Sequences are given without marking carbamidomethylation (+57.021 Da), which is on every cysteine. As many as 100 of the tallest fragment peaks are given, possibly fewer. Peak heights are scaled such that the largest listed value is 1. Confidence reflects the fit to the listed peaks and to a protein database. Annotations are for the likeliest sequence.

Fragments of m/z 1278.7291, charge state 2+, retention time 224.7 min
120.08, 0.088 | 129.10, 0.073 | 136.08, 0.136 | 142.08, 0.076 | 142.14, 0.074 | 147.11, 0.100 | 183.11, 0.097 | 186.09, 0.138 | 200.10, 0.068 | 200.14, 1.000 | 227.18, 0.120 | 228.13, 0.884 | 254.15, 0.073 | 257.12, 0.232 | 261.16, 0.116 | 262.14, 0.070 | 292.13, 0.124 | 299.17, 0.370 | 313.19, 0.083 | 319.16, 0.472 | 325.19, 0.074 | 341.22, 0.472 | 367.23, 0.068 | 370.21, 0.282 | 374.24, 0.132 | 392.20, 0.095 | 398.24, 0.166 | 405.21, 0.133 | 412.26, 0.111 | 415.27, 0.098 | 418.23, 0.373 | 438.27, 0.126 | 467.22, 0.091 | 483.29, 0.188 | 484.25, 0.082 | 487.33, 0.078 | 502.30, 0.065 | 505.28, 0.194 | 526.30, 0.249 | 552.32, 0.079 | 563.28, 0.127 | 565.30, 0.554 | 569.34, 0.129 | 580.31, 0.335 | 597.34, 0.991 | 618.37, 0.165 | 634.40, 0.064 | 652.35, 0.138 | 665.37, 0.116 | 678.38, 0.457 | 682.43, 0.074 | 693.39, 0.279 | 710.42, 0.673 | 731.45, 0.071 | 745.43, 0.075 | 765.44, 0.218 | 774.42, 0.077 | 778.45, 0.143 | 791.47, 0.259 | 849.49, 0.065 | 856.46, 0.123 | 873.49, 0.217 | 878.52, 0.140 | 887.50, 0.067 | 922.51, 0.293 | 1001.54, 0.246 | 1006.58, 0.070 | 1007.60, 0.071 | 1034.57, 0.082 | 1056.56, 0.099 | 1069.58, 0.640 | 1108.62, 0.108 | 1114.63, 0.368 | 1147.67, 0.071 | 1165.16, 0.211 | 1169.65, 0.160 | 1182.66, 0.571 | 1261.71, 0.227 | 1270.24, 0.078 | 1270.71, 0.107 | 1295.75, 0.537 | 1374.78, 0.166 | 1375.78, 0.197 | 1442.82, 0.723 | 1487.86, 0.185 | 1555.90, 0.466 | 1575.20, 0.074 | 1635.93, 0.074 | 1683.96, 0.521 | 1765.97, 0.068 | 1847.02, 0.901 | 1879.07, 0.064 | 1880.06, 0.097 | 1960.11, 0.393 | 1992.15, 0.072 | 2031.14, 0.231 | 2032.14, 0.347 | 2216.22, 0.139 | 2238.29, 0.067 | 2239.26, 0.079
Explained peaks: 120.08 [immonium F], 129.10 [y1-H2O], 136.08 [immonium Y], 147.11 [y1], 186.09 [internal GQ], 200.10 [internal QA], 200.14 [a2], 227.18 [internal IL], 228.13 [b2], 257.12 [internal GQA], 261.16 [internal LF], 262.14 [y2], 292.13 [internal YQ], 299.17 [internal LGQ], 313.19 [internal QAI], 319.16 [y3], 341.22 [b3], 370.21 [internal LGQA], 374.24 [internal LFI], 392.20 [internal IFM], 398.24 [b4], 405.21 [internal IYQ], 412.26 [internal ILGQ], 418.23 [y4], 487.33 [internal LFII], 502.30 [internal QLFI], 505.28 [internal IIFM], 526.30 [b5], 565.30 [y5], 569.34 [a6], 580.31 [b6-NH3], 597.34 [b6], 678.38 [y6], 682.43 [a7], 693.39 [b7-NH3], 710.42 [b7], 778.45 [y13(2+)], 791.47 [y7], 856.46 [b8-NH3], 873.49 [b8], 922.51 [y8], 1001.54 [b9], 1069.58 [y9], 1108.62 [y19(2+)], 1114.63 [b10], 1165.16 [y20(2+)], 1182.66 [y10], 1261.71 [b11], 1295.75 [y11], 1374.78 [b12], 1375.78 [b12 13C], 1442.82 [y12], 1487.86 [b13], 1555.90 [y13], 1683.96 [y14], 1765.97 [b15], 1847.02 [y15], 1879.07 [b16], 1880.06 [b16 13C], 1960.11 [y16], 1992.15 [b17], 2031.14 [y17], 2032.14 [y17 13C], 2216.22 [y19], 2238.29 [b19]
Peptide call: NILGQAIYQLFIIFMLLFVGDK (confidence 0.99)
Modified residues: none; Calculated mass: 2555.4226 Da; Error: +8.2 ppm; Matched intensity: 84%; Bonds covered: 20 of 21; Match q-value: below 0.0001; Neutral mass: 2555.444 Da

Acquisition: Sample organism: Bombyx mori. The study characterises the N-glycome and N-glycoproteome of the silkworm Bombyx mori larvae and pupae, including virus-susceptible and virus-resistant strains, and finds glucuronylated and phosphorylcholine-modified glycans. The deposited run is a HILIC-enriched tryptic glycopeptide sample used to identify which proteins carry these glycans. Sample conditions: extract: HILIC glycopeptide enrichment, trypsin in-solution digest. The sample was digested using trypsin. MS/MS on Q Exactive HF, fragmentation by HCD.